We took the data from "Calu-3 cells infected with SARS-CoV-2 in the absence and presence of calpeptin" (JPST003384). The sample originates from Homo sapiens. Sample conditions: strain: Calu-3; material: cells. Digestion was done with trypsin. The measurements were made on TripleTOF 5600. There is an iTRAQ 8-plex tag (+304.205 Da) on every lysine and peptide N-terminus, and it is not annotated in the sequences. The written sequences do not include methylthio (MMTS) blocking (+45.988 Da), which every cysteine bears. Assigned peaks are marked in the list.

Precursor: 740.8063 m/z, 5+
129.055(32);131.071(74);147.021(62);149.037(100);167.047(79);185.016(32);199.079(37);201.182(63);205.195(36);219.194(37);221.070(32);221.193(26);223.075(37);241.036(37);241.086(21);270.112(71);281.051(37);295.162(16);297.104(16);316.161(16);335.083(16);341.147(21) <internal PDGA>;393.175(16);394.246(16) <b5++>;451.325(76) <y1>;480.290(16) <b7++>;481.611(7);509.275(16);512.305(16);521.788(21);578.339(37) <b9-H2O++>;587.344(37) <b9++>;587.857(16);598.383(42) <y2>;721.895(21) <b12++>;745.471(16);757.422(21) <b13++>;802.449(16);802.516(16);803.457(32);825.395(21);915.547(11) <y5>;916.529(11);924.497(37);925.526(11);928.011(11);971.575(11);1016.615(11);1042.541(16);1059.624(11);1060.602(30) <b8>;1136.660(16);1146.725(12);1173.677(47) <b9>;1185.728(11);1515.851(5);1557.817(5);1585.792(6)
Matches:
* RTGPAATTLPDGAAAESLVESSEVAVIGFFK	good
Error: -0.8 ppm | Intensity explained: 23% | Bond coverage: 9 of 30 | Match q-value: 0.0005 | Taxon: Homo sapiens | Order not shown by the fragments: R1-A5, A6-T7, P10-G12, A14-V26, I27-F29